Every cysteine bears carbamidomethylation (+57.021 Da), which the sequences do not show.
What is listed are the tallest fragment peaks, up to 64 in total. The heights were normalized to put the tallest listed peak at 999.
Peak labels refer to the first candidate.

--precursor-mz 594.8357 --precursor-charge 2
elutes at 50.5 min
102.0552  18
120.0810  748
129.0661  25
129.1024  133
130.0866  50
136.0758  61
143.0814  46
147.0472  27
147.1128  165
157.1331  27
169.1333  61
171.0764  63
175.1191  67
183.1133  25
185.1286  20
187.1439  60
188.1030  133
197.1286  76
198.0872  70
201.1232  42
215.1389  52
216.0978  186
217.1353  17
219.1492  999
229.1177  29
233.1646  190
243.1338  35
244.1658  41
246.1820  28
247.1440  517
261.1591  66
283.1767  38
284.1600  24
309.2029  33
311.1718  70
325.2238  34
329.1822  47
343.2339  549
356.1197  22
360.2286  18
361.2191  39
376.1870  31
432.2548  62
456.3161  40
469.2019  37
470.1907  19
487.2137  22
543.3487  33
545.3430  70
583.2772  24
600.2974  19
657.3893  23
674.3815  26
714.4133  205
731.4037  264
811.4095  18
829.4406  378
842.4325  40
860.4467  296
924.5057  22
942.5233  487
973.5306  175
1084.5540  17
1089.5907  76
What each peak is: {"y1": 147.1128, "y2": 246.1820, "y3": 343.2339, "y4": 456.3161, "y5": 543.3487, "y6": 657.3893, "y7": 714.4133, "y8": 829.4406, "y9": 942.5233, "y10": 1089.5907, "b2": 247.1440, "b3": 360.2286, "y1-H2O": 129.1024, "y1-NH3": 130.0866, "y3-H2O": 325.2238, "y9-H2O": 924.5057, "a2": 219.1492, "PV-CO internal": 169.1333, "SL-H2O internal": 183.1133, "PV internal": 197.1286, "SL internal": 201.1232, "LN(deam) internal": 229.1177, "FL-CO internal": 233.1646, "FL internal": 261.1591, "FLN(deam) internal": 376.1870, "immonium F": 120.0810}
Ranking: {"VFLN(deam)GNSLPVK": "99%"}
Elemental formula: C55H89N13O16
Theoretical neutral mass: 1187.6550 Da
Bonds covered: 10 of 10
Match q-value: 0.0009
Source protein: DNA topoisomerase 2-alpha (Top2a, Q01320)
Residues: 254-264
Measured neutral mass: 1187.657 Da

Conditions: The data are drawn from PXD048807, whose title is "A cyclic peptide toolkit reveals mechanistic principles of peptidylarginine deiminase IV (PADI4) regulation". Species: Mus musculus. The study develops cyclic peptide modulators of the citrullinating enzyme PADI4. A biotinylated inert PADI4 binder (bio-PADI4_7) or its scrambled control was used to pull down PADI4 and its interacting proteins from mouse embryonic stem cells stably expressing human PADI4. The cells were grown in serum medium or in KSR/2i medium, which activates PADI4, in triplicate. Sample conditions: strain: E14 mouse embryonic stem cells; material: cell lysate; genotype: stable expression of human PADI4; extract: cyclic peptide pull-down. Digestion of the proteins employed trypsin. Instrument and fragmentation method: Q Exactive, HCD.